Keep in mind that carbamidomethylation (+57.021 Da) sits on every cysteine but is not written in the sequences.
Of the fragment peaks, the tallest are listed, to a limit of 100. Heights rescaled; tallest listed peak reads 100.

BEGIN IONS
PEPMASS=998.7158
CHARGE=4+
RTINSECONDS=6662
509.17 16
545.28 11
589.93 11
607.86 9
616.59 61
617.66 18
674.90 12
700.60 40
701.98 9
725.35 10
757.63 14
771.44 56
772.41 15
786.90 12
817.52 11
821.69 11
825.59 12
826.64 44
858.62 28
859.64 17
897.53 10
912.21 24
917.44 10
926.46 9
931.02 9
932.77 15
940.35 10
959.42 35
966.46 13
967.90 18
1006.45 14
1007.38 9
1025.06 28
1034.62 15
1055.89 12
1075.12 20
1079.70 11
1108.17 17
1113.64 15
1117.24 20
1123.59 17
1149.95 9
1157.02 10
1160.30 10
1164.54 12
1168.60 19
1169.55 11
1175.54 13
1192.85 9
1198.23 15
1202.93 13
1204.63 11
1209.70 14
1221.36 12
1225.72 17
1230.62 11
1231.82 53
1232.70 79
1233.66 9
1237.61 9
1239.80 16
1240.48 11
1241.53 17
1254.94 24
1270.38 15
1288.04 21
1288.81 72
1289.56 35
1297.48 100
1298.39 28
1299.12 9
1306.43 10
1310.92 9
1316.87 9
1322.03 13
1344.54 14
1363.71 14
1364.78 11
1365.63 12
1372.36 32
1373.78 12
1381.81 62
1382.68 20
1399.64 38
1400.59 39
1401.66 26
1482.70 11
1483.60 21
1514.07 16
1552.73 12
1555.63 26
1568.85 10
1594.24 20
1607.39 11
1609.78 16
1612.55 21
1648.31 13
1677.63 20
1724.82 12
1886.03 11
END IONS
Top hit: LHDNQN[Deamidated]GWSGDSAPVELILSDETLPAPEFSPEPESGR
Assignment confidence: very low
Could also be: LHDN[Deamidated]QNGWSGDSAPVELILSDETLPAPEFSPEPESGR [very low]
Peak labels for the first candidate: y5 = 545.28, y11++ = 616.59, y13++ = 700.60, y7 = 771.44, y7 13C = 772.41, y8 = 858.62, y8 13C = 859.64, b8 = 966.46, b11 = 1225.72, y11 = 1231.82, b24++ = 1297.48, b13-H2O = 1365.63, b26-H2O++ = 1372.36, y13 = 1399.64, y13 13C = 1400.59, y29++ = 1514.07

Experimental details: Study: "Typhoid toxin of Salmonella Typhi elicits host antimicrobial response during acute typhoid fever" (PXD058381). Sampled organism(s): Homo sapiens. Plasma proteomics of human participants challenged with wild-type toxigenic or toxin-negative Salmonella Typhi, compared with uninfected baseline samples. The study asks which host proteins are released in response to typhoid toxin during bacteraemia. Sample details: material: blood plasma, immunodepleted of 14 abundant proteins. The digestion used trypsin. The fragmentation method was CID, and the measurements were made on LTQ Orbitrap Elite. Expect fragment mass errors of up to 0.5 m/z.